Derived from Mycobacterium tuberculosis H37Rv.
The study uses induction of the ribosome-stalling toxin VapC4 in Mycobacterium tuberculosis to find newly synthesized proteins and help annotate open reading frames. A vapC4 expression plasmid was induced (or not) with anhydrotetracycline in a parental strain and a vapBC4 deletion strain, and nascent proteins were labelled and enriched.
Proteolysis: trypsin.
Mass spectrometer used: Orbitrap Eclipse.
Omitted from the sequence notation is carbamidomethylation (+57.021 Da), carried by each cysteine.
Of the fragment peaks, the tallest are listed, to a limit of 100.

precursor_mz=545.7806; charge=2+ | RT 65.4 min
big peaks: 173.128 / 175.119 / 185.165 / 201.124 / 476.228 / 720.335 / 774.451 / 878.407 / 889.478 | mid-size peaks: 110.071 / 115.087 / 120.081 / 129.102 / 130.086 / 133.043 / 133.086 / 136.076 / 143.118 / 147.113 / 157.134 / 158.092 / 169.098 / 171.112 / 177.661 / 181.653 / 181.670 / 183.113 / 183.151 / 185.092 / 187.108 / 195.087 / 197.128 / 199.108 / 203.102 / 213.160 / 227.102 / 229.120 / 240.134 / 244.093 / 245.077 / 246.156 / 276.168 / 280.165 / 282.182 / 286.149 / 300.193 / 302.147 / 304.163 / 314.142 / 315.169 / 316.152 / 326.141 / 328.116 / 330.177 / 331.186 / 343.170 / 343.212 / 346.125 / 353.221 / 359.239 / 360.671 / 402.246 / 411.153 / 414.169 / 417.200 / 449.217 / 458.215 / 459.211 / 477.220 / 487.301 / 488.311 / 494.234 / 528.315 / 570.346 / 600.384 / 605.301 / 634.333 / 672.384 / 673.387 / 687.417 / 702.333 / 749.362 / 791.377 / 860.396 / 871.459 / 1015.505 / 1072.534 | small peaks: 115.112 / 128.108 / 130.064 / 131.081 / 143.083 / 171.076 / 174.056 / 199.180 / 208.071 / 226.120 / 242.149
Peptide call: VISAPEW[Dioxidation]TR - very likely, 90%
Formula: C48H75N13O16
Theoretical neutral mass: 1089.5455 Da
Intensity explained: 34%
Bonds covered: 6 of 8
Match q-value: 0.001
Source protein: Uncharacterized protein Rv2411c (Rv2411c, P9WLA9)
Residues: 102-110
Protein's organism: Mycobacterium tuberculosis
Residues the ladder does not order: V1-I2, P5-E6
Matched peaks:
y1-NH3+	158.092
y1+	175.119
a2+	185.165
b2+	213.160
y2+	276.168
b3-H2O+	282.182
b3+	300.193
b4-H2O+	353.221
y5++	360.671
y3-H2O+	476.228
y3+	494.234
y5-H2O+	702.333
y5+	720.335
y6+	791.377
y7-H2O+	860.396
y7+	878.407